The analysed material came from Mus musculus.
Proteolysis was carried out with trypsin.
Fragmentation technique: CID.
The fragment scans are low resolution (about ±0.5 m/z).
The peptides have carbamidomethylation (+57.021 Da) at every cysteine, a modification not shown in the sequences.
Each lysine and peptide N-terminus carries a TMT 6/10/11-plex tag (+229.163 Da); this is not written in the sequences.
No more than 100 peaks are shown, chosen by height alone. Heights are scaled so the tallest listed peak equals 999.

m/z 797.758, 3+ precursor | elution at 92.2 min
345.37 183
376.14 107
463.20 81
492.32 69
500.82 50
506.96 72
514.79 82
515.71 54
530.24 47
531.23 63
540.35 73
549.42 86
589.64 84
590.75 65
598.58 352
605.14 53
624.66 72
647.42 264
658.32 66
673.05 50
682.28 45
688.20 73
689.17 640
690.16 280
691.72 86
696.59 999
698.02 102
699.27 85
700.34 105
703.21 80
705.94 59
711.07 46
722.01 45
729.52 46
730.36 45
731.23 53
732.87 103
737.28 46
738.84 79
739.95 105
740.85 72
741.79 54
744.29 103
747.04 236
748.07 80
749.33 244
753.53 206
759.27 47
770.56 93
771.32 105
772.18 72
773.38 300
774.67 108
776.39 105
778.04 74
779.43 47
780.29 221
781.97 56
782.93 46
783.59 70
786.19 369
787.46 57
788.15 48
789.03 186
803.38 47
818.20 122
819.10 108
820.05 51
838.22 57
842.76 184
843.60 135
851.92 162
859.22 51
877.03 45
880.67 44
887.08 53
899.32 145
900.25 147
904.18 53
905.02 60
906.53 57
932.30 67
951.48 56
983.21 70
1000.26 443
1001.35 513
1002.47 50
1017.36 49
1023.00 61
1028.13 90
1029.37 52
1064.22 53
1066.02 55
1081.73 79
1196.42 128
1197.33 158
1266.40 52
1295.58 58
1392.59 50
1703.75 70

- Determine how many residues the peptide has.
  A total of 18 residues.

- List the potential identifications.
  LSQVNGATPVS[Phospho]PIEPESK (prob. 99%)

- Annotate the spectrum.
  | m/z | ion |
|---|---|
| 376.14 | y1 |
| 463.20 | y2 |
| 689.17 | y4 |
| 818.20 | y5 |
| 514.79 | y7^2 |
| 696.59 | y10^2 |
| 747.04 | y11^2 |
| 771.32 | b5 |
| 899.32 | b7 |
| 1000.26 | b8 |
| 851.92 | b14^2 |
| 900.25 | b15^2 |
| 773.38 | y12-H2O^2 |
| 932.30 | y16-H3PO4^2 |
| 589.64 | b10-H2O^2 |
| 842.76 | b14-H2O^2 |
| 530.24 | a3 |
| 549.42 | b9^2 or y8-H3PO4^2 |
| 647.42 | y10-H3PO4^2 or y9^2 |
| 1196.42 | b10 or y9-H3PO4 |
| 690.16 | y4 iso1 |

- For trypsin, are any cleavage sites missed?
  None were missed.

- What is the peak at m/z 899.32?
  The m/z 899.32 peak is b7, meaning the first 7 residues (LSQVNGA), charge 1+.

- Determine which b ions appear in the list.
  b5, b7, b8, b14 and b15.